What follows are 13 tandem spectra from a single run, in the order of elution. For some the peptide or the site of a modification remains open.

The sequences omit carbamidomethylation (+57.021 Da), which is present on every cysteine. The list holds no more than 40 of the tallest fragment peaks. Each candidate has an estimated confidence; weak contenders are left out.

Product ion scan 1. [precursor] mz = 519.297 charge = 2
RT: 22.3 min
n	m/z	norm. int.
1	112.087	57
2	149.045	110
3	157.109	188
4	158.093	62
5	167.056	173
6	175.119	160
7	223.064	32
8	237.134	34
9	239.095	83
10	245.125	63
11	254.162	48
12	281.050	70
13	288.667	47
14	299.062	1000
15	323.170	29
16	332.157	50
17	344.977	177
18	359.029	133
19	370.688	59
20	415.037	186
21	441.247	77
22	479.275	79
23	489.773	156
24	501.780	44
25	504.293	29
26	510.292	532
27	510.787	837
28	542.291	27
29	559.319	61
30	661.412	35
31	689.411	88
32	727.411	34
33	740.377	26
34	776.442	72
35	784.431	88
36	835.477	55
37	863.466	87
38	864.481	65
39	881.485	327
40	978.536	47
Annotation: 175.119 y1+ +R | 559.319 y5+ | 727.411 y7+ +PA | 784.431 y8+ +G | 881.485 y9+ +P | 441.247 y9++ | 254.162 b2+ +RP | 479.275 b5+ +GPA | 288.667 b6++ +P | 689.411 b7+ +L | 776.442 b8+ +S | 157.109 y1-H2O+ | 158.093 y1-NH3+ | 245.125 y2-NH3+ | 332.157 y3-NH3+ | 542.291 y5-NH3+ | 237.134 b2-NH3+ | 661.412 a7+ | 510.292 precursor-H2O++ | 510.787 precursor-NH3++ | 323.170 int PGPA | 112.087 R-NH3 immonium
Likeliest peptide: RPGPAPLSSR
Match confidence: 99%

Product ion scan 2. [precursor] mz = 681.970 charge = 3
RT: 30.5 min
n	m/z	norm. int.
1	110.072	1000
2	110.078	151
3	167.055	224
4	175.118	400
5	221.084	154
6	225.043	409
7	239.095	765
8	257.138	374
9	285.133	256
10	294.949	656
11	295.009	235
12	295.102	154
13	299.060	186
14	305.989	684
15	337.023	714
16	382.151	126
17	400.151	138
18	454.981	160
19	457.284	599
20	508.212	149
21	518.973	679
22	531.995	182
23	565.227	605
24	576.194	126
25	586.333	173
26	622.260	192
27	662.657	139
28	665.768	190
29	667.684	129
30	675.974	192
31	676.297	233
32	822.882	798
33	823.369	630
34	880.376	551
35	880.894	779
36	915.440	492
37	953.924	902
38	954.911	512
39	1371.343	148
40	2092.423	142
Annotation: 175.118 y1+ +R | 457.284 y4+ +GPK | 586.333 y5+ +E | 915.440 y8+ +AEE | 822.882 y14++ | 880.376 y15++ +D | 953.924 y16++ +F | 285.133 b2+ +HF | 565.227 b9++ | 622.260 y11-NH3++ | 382.151 b3-H2O+ | 257.138 a2+ | 675.974 precursor-H2O+++ | 676.297 precursor-NH3+++ | 110.072 H immonium
Likeliest peptide: HFDLRDDDDAEEEGPKR
Match confidence: 90%

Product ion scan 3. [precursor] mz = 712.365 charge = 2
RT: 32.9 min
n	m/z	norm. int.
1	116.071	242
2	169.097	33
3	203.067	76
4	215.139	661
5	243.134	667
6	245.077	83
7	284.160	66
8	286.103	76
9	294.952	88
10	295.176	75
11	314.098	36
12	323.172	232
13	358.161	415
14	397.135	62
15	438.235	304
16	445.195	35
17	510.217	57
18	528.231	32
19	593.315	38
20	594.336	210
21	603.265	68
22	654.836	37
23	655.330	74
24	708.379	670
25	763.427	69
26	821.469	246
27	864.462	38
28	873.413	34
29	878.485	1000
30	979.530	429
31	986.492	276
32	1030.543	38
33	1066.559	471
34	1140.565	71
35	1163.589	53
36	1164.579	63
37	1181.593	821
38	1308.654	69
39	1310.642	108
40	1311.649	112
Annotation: 116.071 y1+ +P | 284.160 y3+ +PA | 438.235 y5+ +PG | 594.336 y6+ +R | 708.379 y7+ +N | 821.469 y8+ +L | 878.485 y9+ +G | 979.530 y10+ +T | 1066.559 y11+ +S | 1181.593 y12+ +D | 1310.642 y13+ +E | 243.134 b2+ +IE | 358.161 b3+ +D | 445.195 b4+ +S | 603.265 b6+ +TG | 986.492 b9+ +LNR | 1140.565 b11+ +PG | 1308.654 b13+ +PA | 654.836 b13++ | 169.097 y2-H2O+ | 323.172 y4-H2O+ | 1163.589 y12-H2O+ | 528.231 b5-H2O+ | 215.139 a2+ | 203.067 int DS | 245.077 int ED | 1311.649 y13+ M+1
Likeliest peptide: IEDSTGLNRPGPAP
Match confidence: 99%

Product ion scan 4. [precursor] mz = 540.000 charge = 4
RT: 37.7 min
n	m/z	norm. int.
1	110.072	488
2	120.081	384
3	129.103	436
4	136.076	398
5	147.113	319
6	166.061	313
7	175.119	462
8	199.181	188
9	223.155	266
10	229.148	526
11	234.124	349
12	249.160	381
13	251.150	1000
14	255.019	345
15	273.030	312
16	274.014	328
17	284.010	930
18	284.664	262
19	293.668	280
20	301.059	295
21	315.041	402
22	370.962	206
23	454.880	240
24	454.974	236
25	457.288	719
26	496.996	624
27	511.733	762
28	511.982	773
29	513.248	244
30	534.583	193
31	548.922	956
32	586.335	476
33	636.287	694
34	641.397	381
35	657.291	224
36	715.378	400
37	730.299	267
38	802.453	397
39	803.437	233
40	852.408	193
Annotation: 175.119 y1+ +R | 457.288 y4+ +GPK | 229.148 y4++ | 586.335 y5+ +E | 293.668 y5++ | 715.378 y6+ +E | 548.922 y14+++ | 636.287 y16+++ +FD | 511.733 y17++++ +H | 251.150 b2+ +LH | 513.248 b4+ +FD | 657.291 b11++ | 284.664 y5-H2O++ | 223.155 a2+ | 110.072 H immonium | 120.081 F immonium | 511.982 y17++++ M+1
Likeliest peptide: LHFDLRDDDDAEEEGPKR
Match confidence: 90%

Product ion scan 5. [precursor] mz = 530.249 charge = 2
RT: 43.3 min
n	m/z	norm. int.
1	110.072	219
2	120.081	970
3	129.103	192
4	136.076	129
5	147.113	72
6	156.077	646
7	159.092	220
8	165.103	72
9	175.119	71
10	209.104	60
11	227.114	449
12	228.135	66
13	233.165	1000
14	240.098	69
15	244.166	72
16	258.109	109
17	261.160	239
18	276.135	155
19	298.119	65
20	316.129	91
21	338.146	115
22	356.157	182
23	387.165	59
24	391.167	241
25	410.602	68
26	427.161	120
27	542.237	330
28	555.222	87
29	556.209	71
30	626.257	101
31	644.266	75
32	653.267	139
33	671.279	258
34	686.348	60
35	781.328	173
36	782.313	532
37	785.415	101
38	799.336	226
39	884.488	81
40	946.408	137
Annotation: 156.077 y1+ +H | 227.114 y2+ +A | 356.157 y3+ +E | 542.237 y4+ +W | 671.279 y5+ +E | 799.336 y6+ +Q | 946.408 y7+ +F | 261.160 b2+ +LF | 209.104 y2-H2O+ | 338.146 y3-H2O+ | 653.267 y5-H2O+ | 781.328 y6-H2O+ | 782.313 y6-NH3+ | 391.167 y6-H2O++ | 233.165 a2+ | 240.098 int QE-H2O | 258.109 int QE | 276.135 int FQ | 298.119 int EW-H2O | 316.129 int EW | 387.165 int WEA | 110.072 H immonium | 120.081 F immonium | 159.092 W immonium
Likeliest peptide: LFQEWEAH
Match confidence: 99%

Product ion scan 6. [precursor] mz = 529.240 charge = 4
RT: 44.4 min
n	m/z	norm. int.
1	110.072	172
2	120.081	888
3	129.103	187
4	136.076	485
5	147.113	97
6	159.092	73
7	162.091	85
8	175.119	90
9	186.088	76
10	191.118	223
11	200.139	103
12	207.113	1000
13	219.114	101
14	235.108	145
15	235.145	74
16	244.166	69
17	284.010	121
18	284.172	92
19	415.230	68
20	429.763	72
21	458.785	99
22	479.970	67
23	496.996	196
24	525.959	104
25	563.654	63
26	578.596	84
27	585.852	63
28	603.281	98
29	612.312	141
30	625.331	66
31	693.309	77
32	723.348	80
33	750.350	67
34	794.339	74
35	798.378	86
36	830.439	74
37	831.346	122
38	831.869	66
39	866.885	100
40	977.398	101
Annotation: 147.113 y1+ +K | 284.172 y2+ +H | 612.312 y5+ +Q(deam)AQ | 693.309 y11++ | 866.885 y14++ +AFE | 235.108 b2+ +SF | 129.103 y1-H2O+ | 723.348 y6-NH3+ | 207.113 a2+ | 191.118 int FA-CO | 219.114 int FA | 110.072 H immonium | 120.081 F immonium | 136.076 Y immonium
Likeliest peptide: SFFAFEHSEEYQQ(deam)AQHK
Match confidence: 50%
Alternatives: SFFAFEHSEEYQQAQ(deam)HK, probability 40%

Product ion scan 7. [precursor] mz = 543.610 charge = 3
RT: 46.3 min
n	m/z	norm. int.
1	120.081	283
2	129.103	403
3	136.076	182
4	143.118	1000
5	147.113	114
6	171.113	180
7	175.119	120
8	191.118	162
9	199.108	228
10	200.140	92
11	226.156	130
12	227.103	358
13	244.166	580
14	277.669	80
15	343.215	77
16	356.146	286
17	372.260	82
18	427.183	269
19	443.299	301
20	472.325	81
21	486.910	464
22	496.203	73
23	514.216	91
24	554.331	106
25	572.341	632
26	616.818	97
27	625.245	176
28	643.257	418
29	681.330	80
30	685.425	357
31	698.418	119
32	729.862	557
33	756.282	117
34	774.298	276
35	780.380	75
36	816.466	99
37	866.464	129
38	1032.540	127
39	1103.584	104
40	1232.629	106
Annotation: 147.113 y1+ +K | 244.166 y2+ +P | 372.260 y3+ +K | 443.299 y4+ +A | 572.341 y5+ +E | 685.425 y6+ +L | 343.215 y6++ | 816.466 y7+ +M | 1032.540 y9+ +SE | 1103.584 y10+ +A | 1232.629 y11+ +E | 616.818 y11++ | 681.330 y12++ +E | 729.862 y13++ +P | 486.910 y13+++ | 171.113 b2+ +GI | 129.103 y1-H2O+ | 226.156 y2-H2O+ | 554.331 y5-H2O+ | 277.669 y5-H2O++ | 143.118 a2+ | 199.108 int PE-CO | 200.140 int AK | 227.103 int PE | 356.146 int PEE | 427.183 int PEEA | 514.216 int PEEAS | 643.257 int PEEASE
Likeliest peptide: GIPEEASEMLEAKPK
Match confidence: 90%

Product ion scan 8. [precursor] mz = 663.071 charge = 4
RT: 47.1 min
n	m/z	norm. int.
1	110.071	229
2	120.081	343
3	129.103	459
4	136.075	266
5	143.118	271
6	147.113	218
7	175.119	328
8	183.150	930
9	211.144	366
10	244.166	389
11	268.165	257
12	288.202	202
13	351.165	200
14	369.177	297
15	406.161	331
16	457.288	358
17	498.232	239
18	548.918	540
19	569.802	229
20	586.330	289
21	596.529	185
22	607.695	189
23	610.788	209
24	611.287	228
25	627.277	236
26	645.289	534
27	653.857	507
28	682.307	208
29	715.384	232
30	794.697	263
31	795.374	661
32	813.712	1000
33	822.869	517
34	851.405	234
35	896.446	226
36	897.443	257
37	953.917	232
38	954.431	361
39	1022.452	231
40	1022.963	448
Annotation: 175.119 y1+ +R | 457.288 y4+ +GPK | 586.330 y5+ +E | 715.384 y6+ +E | 822.869 y14++ | 548.918 y14+++ | 953.917 y16++ +FD | 1022.452 y17++ +H | 794.697 y21+++ | 813.712 y22+++ +G | 851.405 y23+++ +L | 211.144 b2+ +PL | 268.165 b3+ +G | 897.443 y8-H2O+ | 183.150 a2+ | 110.071 H immonium | 120.081 F immonium
Likeliest peptide: PLGPGALHFDLRDDDDAEEEGPKR
Match confidence: 90%

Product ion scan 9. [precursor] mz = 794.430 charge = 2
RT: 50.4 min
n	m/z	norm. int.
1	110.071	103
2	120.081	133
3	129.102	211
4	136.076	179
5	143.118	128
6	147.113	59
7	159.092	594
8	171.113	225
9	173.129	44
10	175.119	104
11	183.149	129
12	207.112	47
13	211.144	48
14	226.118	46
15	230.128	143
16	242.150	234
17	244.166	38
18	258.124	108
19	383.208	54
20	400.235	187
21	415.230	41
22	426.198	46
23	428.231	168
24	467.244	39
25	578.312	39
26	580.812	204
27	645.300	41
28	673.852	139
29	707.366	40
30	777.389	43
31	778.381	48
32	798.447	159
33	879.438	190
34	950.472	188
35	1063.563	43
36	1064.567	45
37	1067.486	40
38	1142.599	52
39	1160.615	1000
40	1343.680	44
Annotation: 147.113 y1+ +K | 578.312 y6+ | 707.366 y7+ +E | 778.381 y8+ +A | 879.438 y9+ +T | 950.472 y10+ +A | 1063.563 y11+ +L | 1160.615 y12+ +P | 580.812 y12++ | 673.852 y13++ +W | 171.113 b2+ +AV | 242.150 b3+ +A | 428.231 b4+ +W | 129.102 y1-H2O+ | 1142.599 y12-H2O+ | 143.118 a2+ | 400.235 a4+ | 183.149 int PL-CO | 211.144 int PL | 230.128 int AW-CO | 258.124 int AW | 159.092 W immonium | 1064.567 y11+ M+1
Likeliest peptide: AVAWPLATAESGSVTK
Match confidence: 90%

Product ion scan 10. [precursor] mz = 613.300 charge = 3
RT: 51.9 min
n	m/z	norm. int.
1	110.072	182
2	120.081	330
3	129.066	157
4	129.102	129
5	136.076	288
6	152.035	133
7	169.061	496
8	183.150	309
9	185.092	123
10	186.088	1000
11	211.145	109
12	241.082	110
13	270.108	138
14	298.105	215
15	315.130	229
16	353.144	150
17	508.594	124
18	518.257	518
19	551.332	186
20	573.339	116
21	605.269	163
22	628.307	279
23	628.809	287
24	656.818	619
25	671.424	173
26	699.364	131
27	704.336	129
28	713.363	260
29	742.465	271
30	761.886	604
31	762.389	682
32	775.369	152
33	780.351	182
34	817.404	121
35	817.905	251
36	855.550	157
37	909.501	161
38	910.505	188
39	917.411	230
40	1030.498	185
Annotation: 518.257 y4+ | 780.351 y6+ +FD | 917.411 y7+ +H | 1030.498 y8+ +L | 628.307 y11++ +PGA | 656.818 y12++ +G | 713.363 y13++ +L | 761.886 y14++ +P | 186.088 b2+ +GQ | 315.130 b3+ +E | 817.404 y15-H2O++ | 169.061 b2-NH3+ | 298.105 b3-NH3+ | 129.066 int GA | 183.150 int PL-CO | 211.145 int PL | 110.072 H immonium | 120.081 F immonium | 628.809 y11++ M+1 | 762.389 y14++ M+1 | 817.905 y15-H2O++ M+1
Likeliest peptide: GQEPLGPGALHFDLRDD at M+1
Match confidence: 90%

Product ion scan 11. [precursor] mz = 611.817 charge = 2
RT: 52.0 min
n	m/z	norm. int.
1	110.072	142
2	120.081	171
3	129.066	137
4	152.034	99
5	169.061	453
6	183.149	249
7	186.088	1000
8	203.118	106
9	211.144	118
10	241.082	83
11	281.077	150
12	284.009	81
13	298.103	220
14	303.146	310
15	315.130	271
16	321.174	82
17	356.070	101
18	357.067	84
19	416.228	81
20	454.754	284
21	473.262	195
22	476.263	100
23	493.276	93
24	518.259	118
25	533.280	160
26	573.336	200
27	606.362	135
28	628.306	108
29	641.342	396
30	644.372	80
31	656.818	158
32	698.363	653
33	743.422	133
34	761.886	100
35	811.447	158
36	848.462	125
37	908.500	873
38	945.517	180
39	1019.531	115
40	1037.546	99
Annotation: 303.146 y2+ +HF | 416.228 y3+ +L | 641.342 y6+ +PGA | 321.174 y6++ | 698.363 y7+ +G | 811.447 y8+ +L | 908.500 y9+ +P | 454.754 y9++ | 1037.546 y10+ +E | 186.088 b2+ +GQ | 315.130 b3+ +E | 1019.531 y10-H2O+ | 169.061 b2-NH3+ | 298.103 b3-NH3+ | 129.066 int GA | 183.149 int PL-CO | 211.144 int PL | 476.263 int PGALH | 493.276 int PLGPGA | 110.072 H immonium | 120.081 F immonium
Likeliest peptide: GQEPLGPGALHF
Match confidence: 99%

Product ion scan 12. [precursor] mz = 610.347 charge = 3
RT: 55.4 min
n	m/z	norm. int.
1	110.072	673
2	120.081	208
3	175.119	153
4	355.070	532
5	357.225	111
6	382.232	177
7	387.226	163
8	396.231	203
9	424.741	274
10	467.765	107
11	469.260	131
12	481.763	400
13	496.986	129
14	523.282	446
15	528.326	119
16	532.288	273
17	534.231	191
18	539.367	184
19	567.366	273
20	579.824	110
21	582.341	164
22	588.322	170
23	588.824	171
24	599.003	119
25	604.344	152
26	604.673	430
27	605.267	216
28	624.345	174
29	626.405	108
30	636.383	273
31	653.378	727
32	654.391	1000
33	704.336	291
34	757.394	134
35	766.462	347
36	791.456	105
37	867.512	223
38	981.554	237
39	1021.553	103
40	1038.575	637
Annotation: 175.119 y1+ +R | 469.260 y3+ +FF | 582.341 y4+ +L | 653.378 y5+ +A | 766.462 y6+ +I | 867.512 y7+ +T | 981.554 y8+ +N | 1038.575 y9+ +G | 588.322 y10++ +H | 357.225 b3+ +RLS | 567.366 b5+ +PI | 654.391 b6+ +S | 791.456 b7+ +H | 396.231 b7++ | 424.741 b8++ +G | 481.763 b9++ +N | 532.288 b10++ +T | 588.824 b11++ +I | 624.345 b12++ +A | 1021.553 y9-NH3+ | 636.383 b6-H2O+ | 387.226 b7-H2O++ | 523.282 b10-H2O++ | 579.824 b11-H2O++ | 539.367 a5+ | 604.344 precursor-H2O+++ | 604.673 precursor-NH3+++ | 110.072 H immonium | 120.081 F immonium
Likeliest peptide: RLSPISHGNTIALFFR
Match confidence: 99%

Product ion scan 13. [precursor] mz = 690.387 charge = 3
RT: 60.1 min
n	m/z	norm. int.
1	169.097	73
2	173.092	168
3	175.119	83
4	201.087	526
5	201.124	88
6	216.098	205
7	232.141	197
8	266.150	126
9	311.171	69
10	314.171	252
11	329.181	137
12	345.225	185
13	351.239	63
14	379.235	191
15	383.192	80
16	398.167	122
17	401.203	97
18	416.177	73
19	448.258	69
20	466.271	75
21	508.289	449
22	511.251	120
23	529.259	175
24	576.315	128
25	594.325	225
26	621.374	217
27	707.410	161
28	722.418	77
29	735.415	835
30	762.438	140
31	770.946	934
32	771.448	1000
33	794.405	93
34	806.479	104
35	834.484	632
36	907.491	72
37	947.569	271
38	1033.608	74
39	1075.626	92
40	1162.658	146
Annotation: 175.119 y1+ +R | 232.141 y2+ +G | 345.225 y3+ +L | 508.289 y4+ +Y | 621.374 y5+ +L | 735.415 y6+ +N | 834.484 y7+ +V | 947.569 y8+ +L | 1075.626 y9+ +Q | 1162.658 y10+ +S | 722.418 y13++ +PAL | 770.946 y14++ +P | 201.087 b2+ +AE | 314.171 b3+ +I | 401.203 b4+ +S | 529.259 b5+ +Q | 794.405 b8+ +PPA | 907.491 b9+ +L | 762.438 y14-NH3++ | 383.192 b4-H2O+ | 511.251 b5-H2O+ | 173.092 a2+ | 169.097 int PA | 201.124 int IS | 216.098 int SQ | 266.150 int PPA | 311.171 int ISQ-H2O | 329.181 int ISQ | 379.235 int PPAL | 594.325 int PPALSQ | 771.448 y14++ M+1
Likeliest peptide: AEISQPPALSQLVNLYLGR
Match confidence: 99%

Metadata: The sample originates from Homo sapiens. Precursors were fragmented using HCD.